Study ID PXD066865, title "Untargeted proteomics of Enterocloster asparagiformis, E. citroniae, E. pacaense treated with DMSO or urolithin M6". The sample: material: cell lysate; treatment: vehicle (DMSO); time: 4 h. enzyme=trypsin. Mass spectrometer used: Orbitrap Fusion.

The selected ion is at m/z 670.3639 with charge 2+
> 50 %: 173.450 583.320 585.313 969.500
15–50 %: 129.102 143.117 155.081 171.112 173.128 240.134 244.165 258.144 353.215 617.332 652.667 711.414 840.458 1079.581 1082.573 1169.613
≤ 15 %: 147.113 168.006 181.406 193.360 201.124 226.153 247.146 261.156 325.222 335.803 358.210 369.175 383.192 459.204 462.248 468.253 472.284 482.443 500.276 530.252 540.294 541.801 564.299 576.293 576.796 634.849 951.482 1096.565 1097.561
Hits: {"AVSIEEKPQNPK": 0.99}
Mods: none
Formula: C58H98N16O20
Theoretical neutral mass: 1338.7143 Da
Intensity explained: 70%
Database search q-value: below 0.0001
Species: [Clostridium] asparagiforme
Neutral mass: 1338.713 Da
Residues whose order the peaks leave open: P8-Q9
Peak identities: 585.313 = y10^2+, 583.320 = y5, 969.500 = y8, 143.117 = a2, 244.165 = y2, 840.458 = y7, 258.144 = b3, 240.134 = b3-H2O, 1169.613 = y10, 173.128 = SI-CO internal, 711.414 = y6, 171.112 = b2, 129.102 = y1-H2O, 1082.573 = y9, 353.215 = b4-H2O, 541.801 = y9^2+, 358.210 = y3, 576.796 = y10-NH3^2+, 201.124 = SI internal, 951.482 = y8-H2O, 1097.561 = b10 isotope, 1096.565 = b10, 634.849 = y11^2+, 500.276 = b5, 226.153 = y2-H2O, 147.113 = y1